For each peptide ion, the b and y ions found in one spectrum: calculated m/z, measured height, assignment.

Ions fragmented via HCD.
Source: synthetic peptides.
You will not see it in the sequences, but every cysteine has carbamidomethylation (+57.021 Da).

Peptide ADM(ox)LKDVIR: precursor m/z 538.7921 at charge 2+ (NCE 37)
  mz 175.119 intens 43 y1
  mz 187.071 intens 18 b2
  mz 288.203 intens 11 y2
  mz 315.700 intens 13 y5++
  mz 334.107 intens 30 b3
  mz 372.242 intens 11 y6++
  mz 387.271 intens 53 y3
  mz 445.760 intens 21 y7++
  mz 447.191 intens 1 b4
  mz 502.298 intens 96 y4
  mz 630.393 intens 100 y5
  mz 690.313 intens 3 b6
  mz 743.477 intens 49 y6
  mz 789.381 intens 2 b7
  mz 890.513 intens 2 y7
  mz 1005.540 intens 1 y8

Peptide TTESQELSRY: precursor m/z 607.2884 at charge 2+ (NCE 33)
  mz 182.081 intens 2 y1
  mz 203.103 intens 35 b2
  mz 332.145 intens 3 b3
  mz 338.182 intens 8 y2
  mz 398.203 intens 1 y6++
  mz 419.177 intens 3 b4
  mz 425.214 intens 30 y3
  mz 441.719 intens 1 y7++
  mz 516.751 intens 1 b9++
  mz 538.298 intens 38 y4
  mz 547.236 intens 1 b5
  mz 667.341 intens 49 y5
  mz 676.278 intens 1 b6
  mz 795.400 intens 31 y6
  mz 882.432 intens 100 y7
  mz 1011.474 intens 90 y8
  mz 1032.496 intens 1 b9
  mz 1112.522 intens 9 y9

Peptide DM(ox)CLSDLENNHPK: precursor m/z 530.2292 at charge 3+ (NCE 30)
  mz 147.113 intens 16 y1
  mz 191.116 intens 11 y3++
  mz 244.166 intens 89 y2
  mz 263.070 intens 55 b2
  mz 305.159 intens 12 y5++
  mz 369.680 intens 14 y6++
  mz 381.224 intens 11 y3
  mz 423.100 intens 39 b3
  mz 426.222 intens 36 y7++
  mz 483.736 intens 13 y8++
  mz 495.267 intens 16 y4
  mz 527.252 intens 63 y9++
  mz 536.184 intens 20 b4
  mz 583.794 intens 74 y10++
  mz 609.310 intens 98 y5
  mz 623.216 intens 10 b5
  mz 663.809 intens 100 y11++
  mz 738.243 intens 22 b6
  mz 738.353 intens 88 y6
  mz 966.464 intens 21 y8
  mz 1053.496 intens 73 y9

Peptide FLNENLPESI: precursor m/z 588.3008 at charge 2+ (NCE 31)
  mz 132.102 intens 80 y1
  mz 219.134 intens 95 y2
  mz 261.160 intens 22 b2
  mz 375.203 intens 20 b3
  mz 445.229 intens 100 y4
  mz 504.245 intens 16 b4
  mz 618.288 intens 39 b5
  mz 731.372 intens 67 b6

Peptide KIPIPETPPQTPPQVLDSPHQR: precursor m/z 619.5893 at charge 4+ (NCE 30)
  mz 175.119 intens 5 y1
  mz 242.186 intens 9 b2
  mz 269.148 intens 3 y4++
  mz 312.664 intens 6 y5++
  mz 425.226 intens 32 y11+++
  mz 426.720 intens 9 y7++
  mz 452.323 intens 16 b4
  mz 533.946 intens 5 y14+++
  mz 537.289 intens 15 y4
  mz 566.297 intens 74 y15+++
  mz 588.810 intens 24 y10++
  mz 624.321 intens 26 y5
  mz 637.336 intens 100 y11++
  mz 678.419 intens 12 b6
  mz 687.860 intens 26 y12++
  mz 739.348 intens 32 y6
  mz 779.466 intens 38 b7
  mz 800.416 intens 33 y14++
  mz 848.942 intens 18 y15++
  mz 852.432 intens 17 y7
  mz 951.501 intens 5 y8
  mz 1176.612 intens 11 y10
  mz 1202.678 intens 4 b11
  mz 1273.665 intens 5 y11

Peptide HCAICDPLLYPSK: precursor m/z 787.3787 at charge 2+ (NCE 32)
  mz 147.113 intens 15 y1
  mz 234.145 intens 18 y2
  mz 298.097 intens 51 b2
  mz 331.198 intens 100 y3
  mz 369.134 intens 16 b3
  mz 427.668 intens 17 b7++
  mz 482.218 intens 15 b4
  mz 484.210 intens 5 b8++
  mz 494.261 intens 39 y4
  mz 540.752 intens 4 b9++
  mz 607.345 intens 8 y5
  mz 642.249 intens 4 b5
  mz 757.276 intens 44 b6
  mz 817.482 intens 28 y7
  mz 854.328 intens 5 b7
  mz 967.412 intens 27 b8
  mz 1080.496 intens 29 b9
  mz 1092.539 intens 9 y9
  mz 1205.623 intens 5 y10
  mz 1243.560 intens 21 b10
  mz 1276.661 intens 11 y11
  mz 1436.691 intens 6 y12

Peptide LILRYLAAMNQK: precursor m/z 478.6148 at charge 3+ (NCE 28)
  mz 147.113 intens 5 y1
  mz 227.175 intens 11 b2
  mz 275.171 intens 4 y2
  mz 389.214 intens 7 y3
  mz 496.361 intens 3 b4
  mz 520.255 intens 10 y4
  mz 547.792 intens 4 y9++
  mz 591.292 intens 15 y5
  mz 604.334 intens 100 y10++
  mz 659.424 intens 8 b5
  mz 660.876 intens 30 y11++
  mz 662.329 intens 16 y6
  mz 772.508 intens 6 b6
  mz 843.545 intens 5 b7
  mz 914.582 intens 1 b8

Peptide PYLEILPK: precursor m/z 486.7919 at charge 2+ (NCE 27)
  mz 147.113 intens 7 y1
  mz 244.166 intens 87 y2
  mz 261.123 intens 50 b2
  mz 356.734 intens 1 y6++
  mz 357.250 intens 12 y3
  mz 374.207 intens 13 b3
  mz 438.265 intens 1 y7++
  mz 470.334 intens 11 y4
  mz 503.250 intens 23 b4
  mz 599.376 intens 23 y5
  mz 616.334 intens 27 b5
  mz 712.460 intens 100 y6
  mz 729.418 intens 15 b6
  mz 826.471 intens 1 b7
  mz 875.524 intens 66 y7

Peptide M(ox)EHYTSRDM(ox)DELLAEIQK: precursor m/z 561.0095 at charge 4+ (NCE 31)
  mz 147.113 intens 21 y1
  mz 259.153 intens 2 y4++
  mz 275.171 intens 11 y2
  mz 277.085 intens 2 b2
  mz 294.671 intens 4 y5++
  mz 351.213 intens 5 y6++
  mz 388.255 intens 14 y3
  mz 414.144 intens 5 b3
  mz 433.497 intens 4 b10+++
  mz 476.512 intens 4 b11+++
  mz 517.298 intens 22 y4
  mz 529.790 intens 2 y9++
  mz 577.208 intens 3 b4
  mz 588.335 intens 64 y5
  mz 592.229 intens 3 b9++
  mz 649.742 intens 27 b10++
  mz 701.419 intens 24 y6
  mz 714.264 intens 100 b11++
  mz 770.806 intens 53 b12++
  mz 814.503 intens 4 y7
  mz 827.348 intens 6 b13++

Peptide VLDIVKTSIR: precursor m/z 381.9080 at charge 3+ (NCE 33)
  mz 175.119 intens 27 y1
  mz 213.160 intens 12 b2
  mz 288.203 intens 4 y2
  mz 302.692 intens 15 y5++
  mz 328.187 intens 10 b3
  mz 352.227 intens 13 y6++
  mz 375.235 intens 19 y3
  mz 408.769 intens 10 y7++
  mz 441.271 intens 1 b4
  mz 466.282 intens 28 y8++
  mz 476.283 intens 86 y4
  mz 522.824 intens 15 y9++
  mz 604.378 intens 100 y5
  mz 703.446 intens 68 y6
  mz 816.530 intens 9 y7
  mz 931.557 intens 6 y8

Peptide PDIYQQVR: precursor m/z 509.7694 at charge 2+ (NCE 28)
  mz 175.119 intens 20 y1
  mz 213.087 intens 100 b2
  mz 274.187 intens 7 y2
  mz 326.171 intens 43 b3
  mz 402.246 intens 16 y3
  mz 461.243 intens 8 y7++
  mz 489.234 intens 9 b4
  mz 530.305 intens 47 y4
  mz 693.368 intens 100 y5
  mz 806.452 intens 68 y6
  mz 921.479 intens 64 y7

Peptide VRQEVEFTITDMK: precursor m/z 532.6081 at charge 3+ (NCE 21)
  mz 147.113 intens 9 y1
  mz 278.153 intens 21 y2
  mz 306.677 intens 7 b5++
  mz 354.683 intens 12 y6++
  mz 371.198 intens 23 b6++
  mz 428.218 intens 29 y7++
  mz 444.732 intens 21 b7++
  mz 494.228 intens 47 y4
  mz 513.278 intens 28 b4
  mz 607.312 intens 50 y5
  mz 612.346 intens 34 b5
  mz 708.360 intens 66 y6
  mz 741.389 intens 100 b6
  mz 855.428 intens 64 y7
  mz 888.457 intens 22 b7
  mz 984.471 intens 20 y8

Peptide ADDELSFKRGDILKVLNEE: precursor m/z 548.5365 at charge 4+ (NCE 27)
  mz 148.060 intens 17 y1
  mz 187.071 intens 5 b2
  mz 277.103 intens 2 y2
  mz 302.098 intens 2 b3
  mz 391.146 intens 1 y3
  mz 412.195 intens 1 b11+++
  mz 431.141 intens 1 b4
  mz 504.230 intens 1 y4
  mz 530.282 intens 1 b14+++
  mz 549.974 intens 1 y14+++
  mz 563.305 intens 1 b15+++
  mz 587.668 intens 2 y15+++
  mz 601.000 intens 4 b16+++
  mz 603.298 intens 1 y5
  mz 617.789 intens 1 b11++
  mz 630.683 intens 5 y16+++
  mz 639.014 intens 2 b17+++
  mz 669.025 intens 16 y17+++
  mz 674.331 intens 1 b12++
  mz 682.029 intens 12 b18+++
  mz 707.367 intens 100 y18+++
  mz 730.873 intens 2 b13++
  mz 731.393 intens 2 y6
  mz 780.941 intens 1 y13++
  mz 794.920 intens 1 b14++
  mz 824.457 intens 2 y14++
  mz 844.454 intens 1 b15++
  mz 880.999 intens 1 y15++
  mz 900.996 intens 2 b16++
  mz 957.562 intens 1 y8

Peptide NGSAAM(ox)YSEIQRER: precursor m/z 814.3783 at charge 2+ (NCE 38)
  mz 172.072 intens 48 b2
  mz 175.119 intens 100 y1
  mz 259.104 intens 30 b3
  mz 304.162 intens 23 y2
  mz 330.141 intens 18 b4
  mz 401.178 intens 7 b5
  mz 540.775 intens 16 y8++
  mz 701.405 intens 8 y5
  mz 917.480 intens 10 y7
  mz 1080.543 intens 13 y8